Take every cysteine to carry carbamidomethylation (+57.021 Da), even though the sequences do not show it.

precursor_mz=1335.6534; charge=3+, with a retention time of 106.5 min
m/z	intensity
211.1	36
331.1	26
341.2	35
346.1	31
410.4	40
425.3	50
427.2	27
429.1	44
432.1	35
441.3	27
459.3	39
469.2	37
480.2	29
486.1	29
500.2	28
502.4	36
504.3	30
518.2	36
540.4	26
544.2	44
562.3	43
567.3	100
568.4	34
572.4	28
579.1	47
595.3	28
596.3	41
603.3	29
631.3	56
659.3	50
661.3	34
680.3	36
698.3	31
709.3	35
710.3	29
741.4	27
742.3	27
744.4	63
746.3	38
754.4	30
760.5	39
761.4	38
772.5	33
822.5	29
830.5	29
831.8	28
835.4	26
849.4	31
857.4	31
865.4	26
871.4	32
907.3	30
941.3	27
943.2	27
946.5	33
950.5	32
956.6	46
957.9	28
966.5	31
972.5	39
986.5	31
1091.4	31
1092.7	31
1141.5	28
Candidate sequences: {"TTNDM(ox)PIVDPNGFDALDLFPLQINPHFTNALPEGHK": "weak"}
Measured neutral mass: 4003.938 Da
Fragment annotation: 341.2: y3 +GHK, 567.3: y5 +PE, 680.3: y6 +L, 865.4: y8 +NA, 966.5: y9 +T, 432.1: b4, 579.1: b5 +M(ox), 568.4: y5 iso1

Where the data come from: The sample was obtained from Salmonella phage SPN3US. The sample: material: cells; medium: M9CA medium with glucose. enzyme=trypsin. The peptides were measured on Orbitrap Fusion Lumos. Expect fragment mass errors of up to 0.5 m/z.